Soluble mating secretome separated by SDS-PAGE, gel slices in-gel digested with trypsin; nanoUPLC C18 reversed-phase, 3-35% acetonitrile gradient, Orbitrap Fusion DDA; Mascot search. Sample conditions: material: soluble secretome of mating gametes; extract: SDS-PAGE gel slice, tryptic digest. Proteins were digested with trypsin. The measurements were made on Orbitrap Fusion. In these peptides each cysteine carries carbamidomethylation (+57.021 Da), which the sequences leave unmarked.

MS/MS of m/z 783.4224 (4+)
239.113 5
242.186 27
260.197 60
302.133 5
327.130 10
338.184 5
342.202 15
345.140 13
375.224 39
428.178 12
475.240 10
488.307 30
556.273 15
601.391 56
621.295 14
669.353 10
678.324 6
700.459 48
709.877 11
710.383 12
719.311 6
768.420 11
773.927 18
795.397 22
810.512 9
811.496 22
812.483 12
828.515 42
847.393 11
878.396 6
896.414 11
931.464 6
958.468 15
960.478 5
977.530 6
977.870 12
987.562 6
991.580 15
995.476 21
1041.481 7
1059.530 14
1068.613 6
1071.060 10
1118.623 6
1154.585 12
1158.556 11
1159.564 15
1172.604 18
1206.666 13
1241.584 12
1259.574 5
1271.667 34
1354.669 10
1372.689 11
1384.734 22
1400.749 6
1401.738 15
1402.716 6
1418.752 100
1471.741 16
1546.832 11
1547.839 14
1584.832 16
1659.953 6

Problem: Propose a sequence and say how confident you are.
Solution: AETDQLTHVYTLVIKPDNTYQVLIDLK - very strong

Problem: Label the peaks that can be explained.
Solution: {"internal TH": 239.11, "y2-18": 242.19, "y2": 260.20, "b3": 302.13, "internal PDN": 327.13, "internal THV": 338.18, "internal LID": 342.20, "internal TDQ": 345.14, "y3": 375.22, "internal PDNT": 428.18, "y4": 488.31, "y5": 601.39, "b11-18^2+": 621.30, "b12-17^2+": 678.32, "y6": 700.46, "y12^2+": 709.88, "y12^2+ M+1": 710.38, "y13^2+": 773.93, "y7-18": 810.51, "y7-17": 811.50, "y7": 828.52, "b8-18": 878.40, "b8": 896.41, "y25^3+": 977.53, "y25^3+ M+1": 977.87, "y8": 991.58, "b9": 995.48, "y18^2+": 1068.61, "b10": 1158.56, "b10 M+1": 1159.56, "y10": 1206.67, "b11-18": 1241.58, "b11": 1259.57, "b12-18": 1354.67, "b12": 1372.69, "y12-18": 1400.75, "y12-17": 1401.74, "y12": 1418.75, "b13": 1471.74, "y13": 1546.83, "y13 M+1": 1547.84, "b14": 1584.83, "y14": 1659.95}

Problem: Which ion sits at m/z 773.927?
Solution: That peak, m/z 773.927, is y13^2+: the last 13 residues (KPDNTYQVLIDLK), charge 2+.

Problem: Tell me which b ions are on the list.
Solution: b3, b8, b9, b10, b11, b12, b13 and b14.

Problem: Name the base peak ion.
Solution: The peak at m/z 1418.752 is assigned to y12, which represents the last 12 residues (PDNTYQVLIDLK), charge 1+.

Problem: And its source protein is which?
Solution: Calreticulin (Q9STD3), residues 166 to 192.